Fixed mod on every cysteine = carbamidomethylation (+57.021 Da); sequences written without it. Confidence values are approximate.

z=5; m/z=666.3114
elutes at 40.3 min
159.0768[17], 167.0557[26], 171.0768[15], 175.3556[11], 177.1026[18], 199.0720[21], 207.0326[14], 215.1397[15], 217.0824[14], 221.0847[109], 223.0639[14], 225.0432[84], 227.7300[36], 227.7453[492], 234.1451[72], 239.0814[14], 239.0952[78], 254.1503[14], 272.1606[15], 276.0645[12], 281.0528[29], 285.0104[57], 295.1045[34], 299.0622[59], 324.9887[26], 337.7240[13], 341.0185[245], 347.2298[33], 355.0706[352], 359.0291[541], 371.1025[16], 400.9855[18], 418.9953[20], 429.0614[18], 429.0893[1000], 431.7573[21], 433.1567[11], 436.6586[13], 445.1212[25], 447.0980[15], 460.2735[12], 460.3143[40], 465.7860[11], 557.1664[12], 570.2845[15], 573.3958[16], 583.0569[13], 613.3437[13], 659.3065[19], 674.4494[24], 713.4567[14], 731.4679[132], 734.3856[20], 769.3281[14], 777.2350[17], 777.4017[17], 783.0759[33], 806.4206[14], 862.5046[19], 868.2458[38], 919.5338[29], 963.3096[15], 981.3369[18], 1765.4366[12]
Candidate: ESESCDCLQGFQLTHSLGGGTGSGMGTLLISK - 90%
PTMs: only the fixed ones
Elemental formula: C137H223N39O51S3
Calculated monoisotopic mass: 3326.5217 Da
Error: -0.3 ppm
Ions assigned: 199.0720 b2-H2O, 217.0824 b2, 234.1451 y2, 337.7240 y6++, 347.2298 y3, 431.7573 y8++, 433.1567 b4, 460.2735 y9++, 460.3143 y4, 573.3958 y5, 674.4494 y6, 713.4567 y7-H2O, 731.4679 y7, 783.0759 y24+++, 862.5046 y8, 868.2458 b7, 919.5338 y9, 963.3096 b8-H2O, 981.3369 b8

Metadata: Proteins were proteolysed with trypsin. Which fragmentation method? HCD.